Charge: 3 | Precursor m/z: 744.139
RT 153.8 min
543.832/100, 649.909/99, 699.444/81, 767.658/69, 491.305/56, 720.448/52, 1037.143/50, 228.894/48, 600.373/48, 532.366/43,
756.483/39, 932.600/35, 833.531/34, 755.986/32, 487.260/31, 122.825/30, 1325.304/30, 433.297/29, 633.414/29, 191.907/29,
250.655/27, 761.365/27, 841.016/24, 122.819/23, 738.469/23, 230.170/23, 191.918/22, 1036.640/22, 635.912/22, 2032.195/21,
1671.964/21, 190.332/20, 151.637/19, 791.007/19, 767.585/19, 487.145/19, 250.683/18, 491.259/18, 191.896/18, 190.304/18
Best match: (tmt)-VGDK(tmt)LDLVVLSTVGK(tmt)
Probability correct: 99%
PTMs: a TMT 6/10/11-plex tag on the N-terminus, a TMT 6/10/11-plex tag on K4 and a TMT 6/10/11-plex tag on K15
Chemical formula: C93[13C]12H183N20[15N]3O28
Monoisotopic mass: 2229.3917 Da
Cleavages seen: 8 of 14
Neutral mass: 2229.395 Da
Fragment annotation: 433.297 = y(2) | 532.366 = y(3) | 633.414 = y(4) | 720.448 = y(5) | 833.531 = y(6) | 932.600 = y(7) | 543.832 = b(6)^2 | 600.373 = b(7)^2 | 649.909 = b(8)^2 | 699.444 = b(9)^2 | 755.986 = b(10)^2 | 841.016 = b(12)-H2O^2 | 738.469 = parent-NH3^3 | 230.170 = intact tag | 756.483 = b(10)^2 isotope

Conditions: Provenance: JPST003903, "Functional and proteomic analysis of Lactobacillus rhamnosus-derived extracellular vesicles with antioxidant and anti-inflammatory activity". The sample was sourced from Lacticaseibacillus rhamnosus. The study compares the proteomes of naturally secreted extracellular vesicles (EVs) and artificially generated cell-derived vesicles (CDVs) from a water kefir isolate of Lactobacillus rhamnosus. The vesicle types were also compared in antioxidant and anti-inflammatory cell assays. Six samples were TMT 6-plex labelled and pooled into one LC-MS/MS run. The peptides come from proteins digested with trypsin. MS2 fragmentation method: HCD.